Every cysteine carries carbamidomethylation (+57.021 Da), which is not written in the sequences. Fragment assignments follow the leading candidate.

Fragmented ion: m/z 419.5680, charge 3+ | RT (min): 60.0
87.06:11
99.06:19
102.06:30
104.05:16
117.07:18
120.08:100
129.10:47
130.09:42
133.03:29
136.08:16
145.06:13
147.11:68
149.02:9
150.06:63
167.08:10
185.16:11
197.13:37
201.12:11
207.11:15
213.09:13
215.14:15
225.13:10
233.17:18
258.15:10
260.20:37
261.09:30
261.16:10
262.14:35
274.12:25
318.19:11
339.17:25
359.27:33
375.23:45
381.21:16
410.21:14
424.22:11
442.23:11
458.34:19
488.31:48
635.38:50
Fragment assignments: 147.11 y1, 260.20 y2, 359.27 y3, 458.34 y4, 129.10 y1-H2O, 130.09 y1-NH3, 225.13 b2-H2O, 339.17 b3-H2O, 410.21 b4-H2O, 102.06 a1, 215.14 a2, 442.23 internal NEVV, 87.06 imm(N)
Sequences that fit:
1. ELNAQNEVVLK, probability 90%
PTMs: none
Elemental formula: C54H93N15O19
Theoretical neutral mass: 1255.6772 Da
Error: +3.9 ppm
Share of listed intensity explained: 34%
Neutral mass: 1255.682 Da
Order not fixed by the main ion series: E1-E7

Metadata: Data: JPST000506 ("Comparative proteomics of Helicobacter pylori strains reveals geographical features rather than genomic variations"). Conditions of this sample: organism: Helicobacter pylori. Protease used: trypsin.